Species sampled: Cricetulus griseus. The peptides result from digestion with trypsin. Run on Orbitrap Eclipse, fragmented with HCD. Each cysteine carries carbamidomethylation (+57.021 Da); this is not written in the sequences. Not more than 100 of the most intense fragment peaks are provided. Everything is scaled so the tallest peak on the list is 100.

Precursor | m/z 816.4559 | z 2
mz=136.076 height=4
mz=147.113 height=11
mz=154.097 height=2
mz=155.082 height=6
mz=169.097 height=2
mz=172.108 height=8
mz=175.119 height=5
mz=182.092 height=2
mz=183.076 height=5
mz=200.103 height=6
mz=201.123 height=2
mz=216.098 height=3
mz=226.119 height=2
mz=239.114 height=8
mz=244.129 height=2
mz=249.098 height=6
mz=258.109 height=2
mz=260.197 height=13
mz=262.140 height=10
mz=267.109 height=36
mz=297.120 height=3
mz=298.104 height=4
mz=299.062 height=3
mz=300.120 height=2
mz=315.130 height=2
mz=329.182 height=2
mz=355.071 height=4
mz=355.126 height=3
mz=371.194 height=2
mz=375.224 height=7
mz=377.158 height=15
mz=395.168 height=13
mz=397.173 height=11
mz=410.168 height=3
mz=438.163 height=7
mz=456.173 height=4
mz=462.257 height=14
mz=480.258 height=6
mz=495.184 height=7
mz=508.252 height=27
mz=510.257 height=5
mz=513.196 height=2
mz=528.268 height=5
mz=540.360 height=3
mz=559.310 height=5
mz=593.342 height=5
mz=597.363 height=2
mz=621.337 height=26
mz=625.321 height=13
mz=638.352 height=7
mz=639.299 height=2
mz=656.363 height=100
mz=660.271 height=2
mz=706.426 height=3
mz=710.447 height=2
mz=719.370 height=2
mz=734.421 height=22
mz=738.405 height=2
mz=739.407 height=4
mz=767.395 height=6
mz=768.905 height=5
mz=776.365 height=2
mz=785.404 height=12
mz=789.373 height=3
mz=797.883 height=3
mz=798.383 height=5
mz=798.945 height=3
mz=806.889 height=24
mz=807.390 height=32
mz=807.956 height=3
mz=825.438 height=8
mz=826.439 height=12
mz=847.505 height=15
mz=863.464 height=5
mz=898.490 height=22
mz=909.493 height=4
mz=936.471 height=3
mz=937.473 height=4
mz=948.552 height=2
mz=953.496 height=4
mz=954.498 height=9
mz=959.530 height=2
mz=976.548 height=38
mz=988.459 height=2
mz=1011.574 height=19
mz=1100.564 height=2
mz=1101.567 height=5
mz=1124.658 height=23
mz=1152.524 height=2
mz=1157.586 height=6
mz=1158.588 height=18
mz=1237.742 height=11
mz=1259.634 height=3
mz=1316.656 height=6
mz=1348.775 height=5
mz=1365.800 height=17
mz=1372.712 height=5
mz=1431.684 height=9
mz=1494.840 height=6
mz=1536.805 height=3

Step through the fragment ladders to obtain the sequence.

For the precursor at m/z 816.4559 in charge state 2+, the neutral mass is 1630.897 Da.

y-ion series, C-terminus onward, starting at 19.018 (water plus a proton):
y1 147.113: +128.095 = K
y2 260.197: +113.084 = L/I
y3 375.224: +115.027 = D
y4 462.257: +87.033 = S
y5 559.310: +97.053 = P
y6 656.363: +97.053 = P
y7 785.404: +129.041 = E
y8 898.490: +113.086 = L/I
y9 1011.574: +113.084 = L/I
y10 1124.658: +113.084 = L/I
y11 1237.742: +113.084 = L/I
y12 1365.800: +128.058 = Q
y13 1494.840: +129.040 = E
Taking the last y ion from MH+ leaves 137.06 = H

b ladder as read from the N-terminus, with a proton (1.007) as the base:
b2 267.109: +266.102 = a gap that may be E + H (this step gives no order)
b3 395.168: +128.059 = Q
b4 508.252: +113.084 = L/I
b5 621.337: +113.085 = L/I
b6 734.421: +113.084 = L/I
b7 847.505: +113.084 = L/I
b8 976.548: +129.043 = E
b(n) 1372.712: +396.164 = a gap of unknown composition
From the last b ion to the whole peptide (MH+ - H2O): 241.18 = a gap that may be K + L/I (this step gives no order)

Calculated mass 1630.893 Da; matched peptide HEQILILEPPSDLK. The steps do not tell L from I, so the letters chosen there are not shown by the ladders.

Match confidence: 0.99
What each peak is: y1 = 147.113 | y2 = 260.197 | y3 = 375.224 | y4 = 462.257 | y5 = 559.310 | y6 = 656.363 | y7 = 785.404 | y8 = 898.490 | y9 = 1011.574 | y10 = 1124.658 | y11 = 1237.742 | y12 = 1365.800 | y13 = 1494.840 | b2 = 267.109 | b3 = 395.168 | b4 = 508.252 | b5 = 621.337 | b6 = 734.421 | b7 = 847.505 | b8 = 976.548 | b12 = 1372.712 | y6-H2O = 638.352 | y7-H2O = 767.395 | y12-NH3 = 1348.775 | y13-NH3 2+ = 739.407 | b2-H2O = 249.098 | b3-H2O = 377.158 | a2 = 239.114 | a4 = 480.258 | a5 = 593.342 | a6 = 706.426 | a8 = 948.552 | internal EQ = 258.109 | internal PSD = 300.120 | internal EQI = 371.194 | internal PPSD = 397.173 | internal PPSDL = 510.257
Probably co-isolated: QADGTGFQSIYSLDK (2+, m/z 815.39): b2 = 200.103 | y2 = 262.140 | b3 = 315.130 | y5 = 625.321 | y6 = 738.405 | y7 = 825.438 | y8 = 953.496 | y9 = 1100.564 | y10 = 1157.586